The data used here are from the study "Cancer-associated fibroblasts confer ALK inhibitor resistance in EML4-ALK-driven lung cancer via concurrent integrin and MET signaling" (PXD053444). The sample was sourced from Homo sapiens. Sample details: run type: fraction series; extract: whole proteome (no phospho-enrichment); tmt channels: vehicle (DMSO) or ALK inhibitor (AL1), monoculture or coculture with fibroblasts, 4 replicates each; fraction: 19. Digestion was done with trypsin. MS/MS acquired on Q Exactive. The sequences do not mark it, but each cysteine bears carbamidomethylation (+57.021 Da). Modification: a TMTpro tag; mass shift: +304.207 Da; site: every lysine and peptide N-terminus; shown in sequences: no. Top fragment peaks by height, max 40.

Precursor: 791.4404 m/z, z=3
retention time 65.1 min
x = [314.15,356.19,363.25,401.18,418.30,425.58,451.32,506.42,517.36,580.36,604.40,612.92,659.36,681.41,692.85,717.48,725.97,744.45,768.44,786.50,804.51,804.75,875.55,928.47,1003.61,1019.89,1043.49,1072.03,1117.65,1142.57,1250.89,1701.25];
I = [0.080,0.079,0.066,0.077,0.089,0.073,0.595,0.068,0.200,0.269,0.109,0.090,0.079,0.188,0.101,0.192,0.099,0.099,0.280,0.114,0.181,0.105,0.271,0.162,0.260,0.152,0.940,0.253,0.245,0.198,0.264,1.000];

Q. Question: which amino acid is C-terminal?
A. K = lysine.

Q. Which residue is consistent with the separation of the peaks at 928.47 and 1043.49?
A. Subtraction gives 115.02, which matches the residue mass of aspartate (D) (115.03).

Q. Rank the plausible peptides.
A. LVSLSAQNLVDCSTEK
P(correct): 0.99

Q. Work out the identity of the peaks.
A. 451.32 y1; 580.36 y2; 681.41 y3; 768.44 y4; 928.47 y5; 1043.49 y6; 1142.57 y7; 418.30 b1; 517.36 b2; 604.40 b3; 717.48 b4; 804.51 b5; 875.55 b6; 1003.61 b7; 1117.65 b8; 786.50 b5-18; 314.15 int AQN; 356.19 int QNL; 401.18 int SAQN

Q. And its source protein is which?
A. Cathepsin S (CTSS, P25774), residues 159 to 174.

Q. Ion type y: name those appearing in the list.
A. y1, y2, y3, y4, y5, y6 and y7.